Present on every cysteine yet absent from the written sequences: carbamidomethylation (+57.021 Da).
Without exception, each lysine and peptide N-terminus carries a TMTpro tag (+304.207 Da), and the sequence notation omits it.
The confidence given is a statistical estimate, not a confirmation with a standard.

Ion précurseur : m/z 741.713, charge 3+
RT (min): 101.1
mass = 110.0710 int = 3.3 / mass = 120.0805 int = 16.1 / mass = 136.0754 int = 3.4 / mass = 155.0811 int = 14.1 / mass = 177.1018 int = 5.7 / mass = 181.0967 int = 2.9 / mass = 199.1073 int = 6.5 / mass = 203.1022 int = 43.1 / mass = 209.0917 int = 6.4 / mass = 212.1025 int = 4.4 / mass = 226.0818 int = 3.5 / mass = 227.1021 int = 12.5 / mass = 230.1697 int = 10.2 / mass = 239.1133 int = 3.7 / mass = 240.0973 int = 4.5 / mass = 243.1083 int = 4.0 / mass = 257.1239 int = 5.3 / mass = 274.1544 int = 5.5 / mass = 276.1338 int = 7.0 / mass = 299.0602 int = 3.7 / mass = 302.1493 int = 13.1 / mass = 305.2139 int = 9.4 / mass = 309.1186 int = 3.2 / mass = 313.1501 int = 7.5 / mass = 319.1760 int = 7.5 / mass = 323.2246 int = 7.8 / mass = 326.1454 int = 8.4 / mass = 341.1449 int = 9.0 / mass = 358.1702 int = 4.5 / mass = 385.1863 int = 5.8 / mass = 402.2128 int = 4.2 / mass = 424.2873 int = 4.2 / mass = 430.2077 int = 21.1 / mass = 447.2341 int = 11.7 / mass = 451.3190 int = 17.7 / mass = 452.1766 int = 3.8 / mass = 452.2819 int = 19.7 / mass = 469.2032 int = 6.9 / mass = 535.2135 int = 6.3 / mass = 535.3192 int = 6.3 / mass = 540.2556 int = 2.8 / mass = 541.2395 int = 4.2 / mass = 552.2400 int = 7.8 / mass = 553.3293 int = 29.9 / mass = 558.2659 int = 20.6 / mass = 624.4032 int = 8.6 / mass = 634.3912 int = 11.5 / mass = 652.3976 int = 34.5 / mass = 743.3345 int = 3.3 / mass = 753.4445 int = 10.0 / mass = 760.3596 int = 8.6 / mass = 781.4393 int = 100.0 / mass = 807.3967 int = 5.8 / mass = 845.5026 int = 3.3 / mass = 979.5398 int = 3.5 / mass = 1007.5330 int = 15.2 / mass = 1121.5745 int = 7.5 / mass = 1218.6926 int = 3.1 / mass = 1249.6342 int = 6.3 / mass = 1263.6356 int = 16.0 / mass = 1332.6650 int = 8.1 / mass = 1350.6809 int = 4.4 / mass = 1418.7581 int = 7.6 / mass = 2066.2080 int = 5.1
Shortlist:
* FTVEPENQTIPGFQQPS (prob. 99%)
PTMs: only the fixed ones; Matched intensity: 72%; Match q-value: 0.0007; Taxon: Mus musculus; Measured neutral mass: 2222.117 Da
Assignments: 781.4393 is b4, 203.1022 is y2, 652.3976 is b3, 553.3293 is b2, 430.2077 is internal-PGFQ, 558.2659 is internal-PGFQQ, 452.2819 is b1, 120.0805 is imm. F, 1007.5330 is b6, 155.0811 is internal-PG, 302.1493 is internal-PGF, 227.1021 is internal-EP, 634.3912 is b3-H2O, 753.4445 is a4, 305.2139 is whole tag, 341.1449 is internal-PEN, 624.4032 is a3, 760.3596 is y7, 1332.6650 is b9-H2O, 1121.5745 is b7, 313.1501 is y3-H2O, 276.1338 is internal-FQ, 469.2032 is internal-PENQ, 199.1073 is internal-EP-CO, 209.0917 is internal-EP-H2O, 1249.6342 is b8, 535.3192 is b2-H2O, 257.1239 is internal-QQ, 1350.6809 is b9, 424.2873 is a1, 243.1083 is internal-NQ, 979.5398 is a6, 743.3345 is y7-NH3

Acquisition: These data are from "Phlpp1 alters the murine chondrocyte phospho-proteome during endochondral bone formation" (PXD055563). Origin (species): Mus musculus. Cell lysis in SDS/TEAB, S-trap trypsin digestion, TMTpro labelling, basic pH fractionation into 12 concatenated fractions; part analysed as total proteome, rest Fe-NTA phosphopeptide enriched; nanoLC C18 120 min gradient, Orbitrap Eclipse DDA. The proteins had been digested by trypsin.